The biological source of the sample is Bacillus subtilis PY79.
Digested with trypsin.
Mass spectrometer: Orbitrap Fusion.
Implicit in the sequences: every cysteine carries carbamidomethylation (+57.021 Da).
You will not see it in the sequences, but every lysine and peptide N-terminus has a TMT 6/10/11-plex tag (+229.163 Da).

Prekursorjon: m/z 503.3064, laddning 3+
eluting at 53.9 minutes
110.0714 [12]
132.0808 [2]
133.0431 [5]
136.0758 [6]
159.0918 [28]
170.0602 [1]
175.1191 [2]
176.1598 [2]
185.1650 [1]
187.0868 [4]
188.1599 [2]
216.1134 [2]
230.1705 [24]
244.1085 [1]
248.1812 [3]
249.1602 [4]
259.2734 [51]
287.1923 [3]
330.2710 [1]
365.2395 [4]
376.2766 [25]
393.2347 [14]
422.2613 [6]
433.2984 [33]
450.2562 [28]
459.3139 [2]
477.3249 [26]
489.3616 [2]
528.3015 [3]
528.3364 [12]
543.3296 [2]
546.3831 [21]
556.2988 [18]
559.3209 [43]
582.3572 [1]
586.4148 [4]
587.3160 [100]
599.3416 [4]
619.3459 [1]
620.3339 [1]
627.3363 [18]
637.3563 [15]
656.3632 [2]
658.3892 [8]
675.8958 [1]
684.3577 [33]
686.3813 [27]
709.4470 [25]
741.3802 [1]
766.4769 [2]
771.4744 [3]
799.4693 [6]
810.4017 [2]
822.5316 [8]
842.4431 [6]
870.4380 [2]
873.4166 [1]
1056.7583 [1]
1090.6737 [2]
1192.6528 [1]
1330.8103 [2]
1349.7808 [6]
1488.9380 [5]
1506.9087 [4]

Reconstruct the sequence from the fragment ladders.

The precursor's neutral mass is 1506.897 Da, given m/z 503.3064 and charge 3+.

The y-ion series, read from the C-terminus, with a start of 19.018 (water plus a proton):
y1 376.2766: +357.2588 = K(+229.16)
y2 433.2984: +57.0218 = G
y3 546.3831: +113.0847 = L/I
y4 709.4470: +163.0639 = Y
y5 822.5316: +113.0846 = L/I
Difference between MH+ and the last y ion: 685.37 = a gap that this step does not resolve

b series, read from the N-terminus, beginning at a proton (1.007):
b1 287.1923: +286.1850 = G with the terminal +229.16
b2 450.2562: +163.0639 = Y
b3 587.3160: +137.0598 = H
b4 686.3813: +99.0653 = V
b5 799.4693: +113.0880 = L/I

Sequence matched: GYHVIYIGK (theoretical mass 1506.896 Da). Caveat: nothing in these steps tells L from I.

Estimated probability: 0.99
Annotation: 587.3160 is b3 | 559.3209 is a3 | 433.2984 is y2 | 450.2562 is b2 | 686.3813 is b4 | 376.2766 is y1 | 709.4470 is y4 | 230.1705 is tag ion | 546.3831 is y3 | 110.0714 is imm(H) | 822.5316 is y5 | 658.3892 is a4 | 136.0758 is imm(Y) | 422.2613 is a2 | 799.4693 is b5 | 771.4744 is a5 | 287.1923 is b1